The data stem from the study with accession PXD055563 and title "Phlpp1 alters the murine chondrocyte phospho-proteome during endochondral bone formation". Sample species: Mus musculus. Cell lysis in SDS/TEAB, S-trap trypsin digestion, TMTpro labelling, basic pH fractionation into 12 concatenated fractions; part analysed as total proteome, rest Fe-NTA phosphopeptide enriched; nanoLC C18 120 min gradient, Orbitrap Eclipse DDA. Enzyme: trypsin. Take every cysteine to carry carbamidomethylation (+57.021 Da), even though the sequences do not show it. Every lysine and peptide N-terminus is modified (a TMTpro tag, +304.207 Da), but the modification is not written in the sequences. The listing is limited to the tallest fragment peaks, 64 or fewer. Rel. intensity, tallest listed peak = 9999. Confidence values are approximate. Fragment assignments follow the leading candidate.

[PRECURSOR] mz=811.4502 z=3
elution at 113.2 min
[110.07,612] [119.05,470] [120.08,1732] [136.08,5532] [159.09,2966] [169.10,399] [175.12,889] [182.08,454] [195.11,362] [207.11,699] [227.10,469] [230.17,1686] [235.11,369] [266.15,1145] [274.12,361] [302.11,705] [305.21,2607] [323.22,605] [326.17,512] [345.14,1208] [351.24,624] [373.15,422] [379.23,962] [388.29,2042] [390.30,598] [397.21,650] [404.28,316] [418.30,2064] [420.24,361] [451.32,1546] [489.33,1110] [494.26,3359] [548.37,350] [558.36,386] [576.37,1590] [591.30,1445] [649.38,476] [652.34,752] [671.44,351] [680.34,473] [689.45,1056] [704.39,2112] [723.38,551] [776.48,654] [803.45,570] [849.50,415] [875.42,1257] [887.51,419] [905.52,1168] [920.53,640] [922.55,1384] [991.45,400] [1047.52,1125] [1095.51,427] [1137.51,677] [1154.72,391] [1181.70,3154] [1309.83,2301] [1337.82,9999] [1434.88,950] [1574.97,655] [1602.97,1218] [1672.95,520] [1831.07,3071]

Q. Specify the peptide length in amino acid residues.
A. Residues: 16.

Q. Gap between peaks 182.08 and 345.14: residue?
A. Observed 163.06, residue mass 163.06, matched to tyrosine (Y).

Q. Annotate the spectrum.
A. y1 (182.08), y2 (345.14), y9 (1095.51), b1 (418.30), b2 (489.33), b3 (576.37), b4 (689.45), b5 (776.48), b6 (905.52), b7 (1337.82), b8 (1434.88), b10 (1602.97), b12 (1831.07), b3-H2O (558.36), b4-H2O (671.44), b6-H2O (887.51), a1 (390.30), a3 (548.37), a7 (1309.83), a10 (1574.97), internal-PA (169.10), internal-PP (195.11), internal-AY-CO (207.11), internal-AY (235.11), internal-PPA (266.15), internal-DW-CO (274.12), internal-DW (302.11), internal-DWA (373.15), internal-PPAI (379.23), internal-PAID (397.21), internal-PPAID (494.26), internal-SEK (649.38), internal-PPAIDW (680.34), Imm-Y (136.08), Imm-W (159.09), tag ion (305.21)

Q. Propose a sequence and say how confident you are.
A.
#1 LASLSEKPPAIDWAYY: 99%

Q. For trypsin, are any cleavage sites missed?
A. No.